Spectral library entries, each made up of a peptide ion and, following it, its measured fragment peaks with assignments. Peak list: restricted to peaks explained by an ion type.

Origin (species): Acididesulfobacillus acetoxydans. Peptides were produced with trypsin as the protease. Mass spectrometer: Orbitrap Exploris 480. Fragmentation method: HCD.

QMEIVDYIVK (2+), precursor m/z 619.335
101.0718: I = 15 = a1
102.0554: I = 32 = immonium E
104.0539: I = 9 = immonium M
129.1030: I = 49 = y1-H2O
130.0872: I = 14 = y1-NH3
136.0764: I = 37 = immonium Y
147.1137: I = 38 = y1
232.1127: I = 23 = a2
242.0975: I = 20 = b2-H2O
243.0795: I = 22 = b2-NH3
246.1821: I = 47 = y2
260.1077: I = 15 = b2
279.0980: I = 7 = DY internal
359.2655: I = 16 = y3
371.1416: I = 15 = b3-H2O
372.1248: I = 39 = b3-NH3
378.1673: I = 16 = VDY internal
389.1522: I = 14 = b3
392.1852: I = 11 = DYI internal
484.2263: I = 12 = b4-H2O
485.2122: I = 13 = b4-NH3
491.2523: I = 21 = IVDY internal
522.3332: I = 39 = y4
583.2943: I = 7 = b5-H2O
610.3275: I = 92 = precursor-H2O^2
637.3601: I = 58 = y5
698.3223: I = 37 = b6-H2O
736.4285: I = 100 = y6
849.5030: I = 32 = y7
861.3857: I = 46 = b7-H2O
960.5438: I = 11 = y8-H2O
974.4690: I = 25 = b8-H2O
978.5555: I = 56 = y8
1073.5400: I = 8 = b9-H2O
1109.6038: I = 9 = y9
Conf.: 99%

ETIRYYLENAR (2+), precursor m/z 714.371
102.0554: I = 14 = a1
136.0767: I = 9 = immonium Y
175.1202: I = 24 = y1
213.0893: I = 9 = b2-H2O
231.0990: I = 8 = b2
360.2014: I = 16 = y3
489.2435: I = 9 = y4
500.2916: I = 13 = b4
602.3226: I = 18 = y5
640.8508: I = 8 = y10-H2O^2
641.3478: I = 9 = y10-H2O^2+i
649.8507: I = 32 = y10^2
705.3726: I = 100 = precursor-H2O^2
765.3926: I = 19 = y6
928.4584: I = 41 = y7
939.4885: I = 14 = b7
1067.5433: I = 17 = y8-NH3
1068.5385: I = 33 = b8
1180.6252: I = 9 = y9-NH3
1182.6028: I = 11 = b9
1280.6876: I = 27 = y10-H2O
1281.6901: I = 31 = y10-H2O+i
1298.7078: I = 10 = y10
Conf.: 99%